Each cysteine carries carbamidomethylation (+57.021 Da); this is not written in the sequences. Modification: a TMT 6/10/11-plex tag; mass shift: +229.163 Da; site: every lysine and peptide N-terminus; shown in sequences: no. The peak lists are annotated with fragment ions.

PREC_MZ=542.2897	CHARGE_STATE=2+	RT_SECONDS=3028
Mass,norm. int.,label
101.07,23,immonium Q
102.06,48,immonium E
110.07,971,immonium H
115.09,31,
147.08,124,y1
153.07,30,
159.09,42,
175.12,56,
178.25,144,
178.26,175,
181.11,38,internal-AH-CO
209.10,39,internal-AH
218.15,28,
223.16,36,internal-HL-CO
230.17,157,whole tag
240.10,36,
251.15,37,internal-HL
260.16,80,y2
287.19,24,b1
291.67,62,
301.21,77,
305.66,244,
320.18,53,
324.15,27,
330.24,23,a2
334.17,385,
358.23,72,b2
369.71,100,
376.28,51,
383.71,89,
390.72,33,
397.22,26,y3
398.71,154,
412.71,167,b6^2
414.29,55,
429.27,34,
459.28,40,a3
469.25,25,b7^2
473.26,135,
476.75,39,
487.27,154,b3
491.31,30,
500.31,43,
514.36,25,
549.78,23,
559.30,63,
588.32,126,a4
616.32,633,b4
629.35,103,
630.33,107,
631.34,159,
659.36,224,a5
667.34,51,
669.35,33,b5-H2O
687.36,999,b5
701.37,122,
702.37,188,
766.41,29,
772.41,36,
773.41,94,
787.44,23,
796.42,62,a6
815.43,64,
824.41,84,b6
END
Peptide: GAEEAHLQ, firm, 99%
Modifications: only the fixed ones
Chemical formula: C43[13C]4H75N12[15N]O16
Calculated monoisotopic mass: 1082.5559 Da
Mass error: +8.2 ppm
Share of listed intensity explained: 57%
Bonds covered: 7 of 7
Protein match: YlqD protein (Dhaf_0715, B8FVZ3)
Residues: 57-64
Protein's organism: Desulfitobacterium hafniense
Termini: one end was not made by the enzyme

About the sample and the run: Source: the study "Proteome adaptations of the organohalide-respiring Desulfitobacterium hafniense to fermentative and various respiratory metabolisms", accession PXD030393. Derived from Desulfitobacterium hafniense DCB-2. Sample conditions: strain: DCB-2; material: cells; extract: OFF-Gel peptide fraction; fraction: 02. Proteins were digested with trypsin. Fragmentation: HCD; instrument: Orbitrap Fusion Lumos.